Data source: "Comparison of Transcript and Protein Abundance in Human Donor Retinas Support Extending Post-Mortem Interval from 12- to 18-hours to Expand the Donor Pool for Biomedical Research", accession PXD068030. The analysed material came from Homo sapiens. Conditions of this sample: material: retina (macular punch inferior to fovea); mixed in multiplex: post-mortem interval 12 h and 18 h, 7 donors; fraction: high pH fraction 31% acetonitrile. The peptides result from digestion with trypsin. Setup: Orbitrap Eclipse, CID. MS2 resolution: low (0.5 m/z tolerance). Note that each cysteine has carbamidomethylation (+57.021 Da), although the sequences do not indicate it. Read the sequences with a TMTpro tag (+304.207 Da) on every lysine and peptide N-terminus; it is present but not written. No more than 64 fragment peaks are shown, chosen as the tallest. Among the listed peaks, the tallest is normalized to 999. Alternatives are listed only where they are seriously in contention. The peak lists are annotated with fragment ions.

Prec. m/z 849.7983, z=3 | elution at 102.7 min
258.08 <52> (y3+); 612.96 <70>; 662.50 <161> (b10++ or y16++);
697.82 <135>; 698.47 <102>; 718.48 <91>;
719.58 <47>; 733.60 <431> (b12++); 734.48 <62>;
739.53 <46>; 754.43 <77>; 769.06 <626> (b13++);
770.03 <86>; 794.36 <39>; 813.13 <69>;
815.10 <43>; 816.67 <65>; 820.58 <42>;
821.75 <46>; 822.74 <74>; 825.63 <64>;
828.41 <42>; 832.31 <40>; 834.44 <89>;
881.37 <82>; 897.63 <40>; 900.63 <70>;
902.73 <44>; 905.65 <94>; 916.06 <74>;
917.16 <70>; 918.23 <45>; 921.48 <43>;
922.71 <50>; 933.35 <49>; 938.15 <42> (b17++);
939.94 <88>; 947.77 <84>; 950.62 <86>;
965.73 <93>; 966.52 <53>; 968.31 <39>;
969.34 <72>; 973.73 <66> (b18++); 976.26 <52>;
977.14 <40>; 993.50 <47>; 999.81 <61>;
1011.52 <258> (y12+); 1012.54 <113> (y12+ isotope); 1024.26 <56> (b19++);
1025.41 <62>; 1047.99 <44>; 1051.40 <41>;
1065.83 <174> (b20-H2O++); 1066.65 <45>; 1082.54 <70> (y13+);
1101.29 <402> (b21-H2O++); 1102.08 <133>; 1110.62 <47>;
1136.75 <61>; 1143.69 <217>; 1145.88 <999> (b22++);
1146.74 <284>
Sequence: AFLADPSAFVAAAPVAAATTAAPAA 0.60; something unlisted 0.40
Measured neutral mass: 2546.373 Da